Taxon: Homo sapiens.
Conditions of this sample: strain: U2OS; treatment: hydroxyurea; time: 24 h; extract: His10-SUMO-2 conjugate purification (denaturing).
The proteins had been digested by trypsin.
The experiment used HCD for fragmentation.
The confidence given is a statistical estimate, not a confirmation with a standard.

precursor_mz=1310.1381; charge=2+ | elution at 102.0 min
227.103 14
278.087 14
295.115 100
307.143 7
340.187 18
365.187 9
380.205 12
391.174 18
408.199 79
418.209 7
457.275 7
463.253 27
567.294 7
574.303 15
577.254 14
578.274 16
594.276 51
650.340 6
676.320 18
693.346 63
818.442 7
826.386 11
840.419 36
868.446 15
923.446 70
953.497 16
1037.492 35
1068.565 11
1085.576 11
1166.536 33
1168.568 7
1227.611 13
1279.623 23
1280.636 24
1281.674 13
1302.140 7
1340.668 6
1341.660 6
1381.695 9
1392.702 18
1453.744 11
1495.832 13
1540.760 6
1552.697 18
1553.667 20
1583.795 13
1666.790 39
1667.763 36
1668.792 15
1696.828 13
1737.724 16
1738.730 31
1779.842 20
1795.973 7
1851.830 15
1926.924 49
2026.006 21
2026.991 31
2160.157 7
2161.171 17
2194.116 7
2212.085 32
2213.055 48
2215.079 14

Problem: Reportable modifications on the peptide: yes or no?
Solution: Yes (carbamylation on the N-terminus and carbamidomethylation on C9).

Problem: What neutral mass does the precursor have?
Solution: Subtract 1.00728 from the m/z and multiply the result by 2: 2618.262 Da.

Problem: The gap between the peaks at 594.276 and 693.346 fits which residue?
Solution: Taking the difference yields 99.070, in agreement with valine (V), residue mass 99.068.

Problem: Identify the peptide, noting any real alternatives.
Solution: [+43.0058]-NHIWVFINC[+57.0215]LIENPTFDSQTK 0.99

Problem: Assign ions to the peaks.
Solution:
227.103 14 n/a
278.087 14 b2-NH3
295.115 100 b2
307.143 7 n/a
340.187 18 n/a
365.187 9 n/a
380.205 12 a3
391.174 18 b3-NH3
408.199 79 b3
418.209 7 n/a
457.275 7 n/a
463.253 27 y4
567.294 7 n/a
574.303 15 n/a
577.254 14 b4-NH3
578.274 16 y5
594.276 51 b4
650.340 6 n/a
676.320 18 b5-NH3
693.346 63 b5
818.442 7 n/a
826.386 11 y7
840.419 36 b6
868.446 15 n/a
923.446 70 y8
953.497 16 b7
1037.492 35 y9
1068.565 11 n/a
1085.576 11 n/a
1166.536 33 y10
1168.568 7 n/a
1227.611 13 n/a
1279.623 23 y11
1280.636 24 y11 iso1
1281.674 13 n/a
1302.140 7 n/a
1340.668 6 b10
1341.660 6 n/a
1381.695 9 n/a
1392.702 18 y12
1453.744 11 b11
1495.832 13 n/a
1540.760 6 n/a
1552.697 18 n/a
1553.667 20 n/a
1583.795 13 n/a
1666.790 39 y14
1667.763 36 n/a
1668.792 15 n/a
1696.828 13 b13
1737.724 16 n/a
1738.730 31 n/a
1779.842 20 y15
1795.973 7 n/a
1851.830 15 n/a
1926.924 49 y16
2026.006 21 y17
2026.991 31 n/a
2160.157 7 n/a
2161.171 17 n/a
2194.116 7 n/a
2212.085 32 y18
2213.055 48 n/a
2215.079 14 n/a